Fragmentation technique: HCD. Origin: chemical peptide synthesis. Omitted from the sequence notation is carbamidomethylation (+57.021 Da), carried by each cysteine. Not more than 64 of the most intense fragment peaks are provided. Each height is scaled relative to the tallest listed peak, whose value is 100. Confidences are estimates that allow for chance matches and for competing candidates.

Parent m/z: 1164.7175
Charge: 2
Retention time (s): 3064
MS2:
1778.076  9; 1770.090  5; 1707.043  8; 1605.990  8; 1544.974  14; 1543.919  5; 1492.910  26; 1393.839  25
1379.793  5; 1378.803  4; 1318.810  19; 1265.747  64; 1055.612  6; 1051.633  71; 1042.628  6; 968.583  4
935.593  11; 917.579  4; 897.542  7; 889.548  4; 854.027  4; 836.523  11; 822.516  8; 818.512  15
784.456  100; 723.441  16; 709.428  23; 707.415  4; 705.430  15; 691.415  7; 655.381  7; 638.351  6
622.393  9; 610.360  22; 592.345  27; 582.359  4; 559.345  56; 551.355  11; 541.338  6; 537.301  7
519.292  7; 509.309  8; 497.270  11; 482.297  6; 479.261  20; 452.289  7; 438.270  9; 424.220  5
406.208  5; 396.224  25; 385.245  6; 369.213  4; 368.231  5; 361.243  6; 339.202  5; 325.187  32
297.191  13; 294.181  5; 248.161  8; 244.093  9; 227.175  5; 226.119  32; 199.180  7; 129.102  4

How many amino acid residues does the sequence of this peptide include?
A total of 23 residues.

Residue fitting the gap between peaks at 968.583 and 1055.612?
A gap of 87.029 fits serine (S), residue mass 87.032.

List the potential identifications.
LLPGAVATIVKPLSAIPQPTITK [99%]

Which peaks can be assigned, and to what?
* 129.102 = y1-H2O
* 199.180 = a2
* 226.119 = int. PQ
* 227.175 = b2
* 248.161 = y2
* 325.187 = int. PGAV
* 339.202 = int. IPQ
* 361.243 = y3
* 369.213 = int. PLSA
* 385.245 = int. VATI
* 396.224 = int. PGAVA
* 424.220 = int. PQPT
* 452.289 = b5
* 482.297 = int. PLSAI
* 497.270 = int. PGAVAT
* 537.301 = int. PQPTI
* 541.338 = y5-H2O
* 551.355 = b6
* 559.345 = y5
* 622.393 = b7
* 638.351 = int. PQPTIT
* 705.430 = b8-H2O
* 723.441 = b8
* 784.456 = y7
* 818.512 = b9-H2O
* 836.523 = b9
* 854.027 = y16^2
* 889.548 = y17^2
* 897.542 = y8
* 917.579 = b10-H2O
* 935.593 = b10
* 968.583 = y9
* 1042.628 = y21-H2O^2
* 1051.633 = y21^2
* 1055.612 = y10
* 1265.747 = y12
* 1393.839 = y13
* 1492.910 = y14
* 1544.974 = b16
* 1605.990 = y15
* 1707.043 = y16
* 1770.090 = b18
* 1778.076 = y17

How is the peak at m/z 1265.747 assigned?
m/z 1265.747 corresponds to y12, i.e. the last 12 residues (PLSAIPQPTITK), charge 1+.